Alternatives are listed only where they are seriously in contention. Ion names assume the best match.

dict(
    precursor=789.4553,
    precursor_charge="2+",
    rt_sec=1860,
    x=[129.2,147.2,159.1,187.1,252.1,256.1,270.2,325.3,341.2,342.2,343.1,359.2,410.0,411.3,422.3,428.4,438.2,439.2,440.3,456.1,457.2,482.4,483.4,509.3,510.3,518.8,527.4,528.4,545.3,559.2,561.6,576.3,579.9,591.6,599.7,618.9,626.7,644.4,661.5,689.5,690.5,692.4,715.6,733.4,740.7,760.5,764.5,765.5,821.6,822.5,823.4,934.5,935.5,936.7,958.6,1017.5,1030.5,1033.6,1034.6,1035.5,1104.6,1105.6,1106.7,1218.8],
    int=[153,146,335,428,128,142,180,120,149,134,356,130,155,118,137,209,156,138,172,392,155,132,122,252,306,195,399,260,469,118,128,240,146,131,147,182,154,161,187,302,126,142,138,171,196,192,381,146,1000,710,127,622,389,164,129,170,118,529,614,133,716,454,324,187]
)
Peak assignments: 147.2 -> y1, 482.4 -> y4, 764.5 -> y7, 821.6 -> y8, 411.3 -> y8²⁺, 934.5 -> y9, 1033.6 -> y10, 1104.6 -> y11, 187.1 -> b2, 545.3 -> b6, 644.4 -> b7, 256.1 -> b3-H2O, 343.1 -> b4-H2O, 159.1 -> a2, 765.5 -> y7 isotope, 935.5 -> y9 isotope, 1105.6 -> y11 isotope
Hits:
1. SVSSLAVIGPNAHVVK (firm, 99%)
PTMs: none | Formula: C70H120N20O21 | Monoisotopic mass: 1576.8937 Da | Error: +1.5 ppm | Matched intensity: 41% | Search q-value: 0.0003 | Neutral mass: 1576.896 Da

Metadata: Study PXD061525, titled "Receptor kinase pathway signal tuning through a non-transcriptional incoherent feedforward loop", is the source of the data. Source organism: Arabidopsis thaliana. The sample: treatment: CLE45 peptide; material: seedlings; dose: 20 nM; time: 2 h treatment; extract: anti-GFP immunoprecipitate, MAKR5 gel band 60-100 kDa. Proteins were proteolysed with trypsin. The mass spectrometer used for acquisition was Orbitrap Fusion. MS2 resolution: low (0.5 m/z tolerance).